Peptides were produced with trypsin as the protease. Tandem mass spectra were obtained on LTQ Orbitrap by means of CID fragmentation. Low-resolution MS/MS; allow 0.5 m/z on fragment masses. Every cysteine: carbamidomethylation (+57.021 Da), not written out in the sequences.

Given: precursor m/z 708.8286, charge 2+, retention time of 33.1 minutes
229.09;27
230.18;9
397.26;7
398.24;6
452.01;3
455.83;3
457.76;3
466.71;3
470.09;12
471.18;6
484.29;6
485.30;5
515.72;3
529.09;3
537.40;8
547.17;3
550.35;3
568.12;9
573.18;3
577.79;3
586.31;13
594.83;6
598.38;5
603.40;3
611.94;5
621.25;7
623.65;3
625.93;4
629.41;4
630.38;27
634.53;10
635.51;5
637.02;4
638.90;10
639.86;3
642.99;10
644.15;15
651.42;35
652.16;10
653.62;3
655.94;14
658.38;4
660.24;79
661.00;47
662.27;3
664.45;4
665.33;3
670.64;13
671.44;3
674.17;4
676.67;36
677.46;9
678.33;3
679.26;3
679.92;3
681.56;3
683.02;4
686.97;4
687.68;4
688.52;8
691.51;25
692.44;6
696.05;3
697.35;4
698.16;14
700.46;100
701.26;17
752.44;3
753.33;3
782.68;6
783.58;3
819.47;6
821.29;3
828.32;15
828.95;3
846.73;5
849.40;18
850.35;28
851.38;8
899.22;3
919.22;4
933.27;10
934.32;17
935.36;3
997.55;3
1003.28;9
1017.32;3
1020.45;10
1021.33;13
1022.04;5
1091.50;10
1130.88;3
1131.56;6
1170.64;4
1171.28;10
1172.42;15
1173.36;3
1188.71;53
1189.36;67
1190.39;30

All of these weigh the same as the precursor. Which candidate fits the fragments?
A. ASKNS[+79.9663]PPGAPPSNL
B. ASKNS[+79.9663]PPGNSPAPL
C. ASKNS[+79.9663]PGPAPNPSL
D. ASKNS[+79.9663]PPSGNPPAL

B, namely ASKNS[+79.9663]PPGNSPAPL.

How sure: 0.85
Other candidates: AS[+79.9663]KNSPPGNSPAPL (0.15)
Fragment annotation (top candidate):
229.09  y2
397.26  y4
470.09  b5-H3PO4
484.29  y5
568.12  b5
598.38  y6
660.24  parent-H3PO4^2
752.44  y8
819.47  b8
849.40  y9
933.27  b9
1003.28  b10-NH3
1020.45  b10
1188.71  b12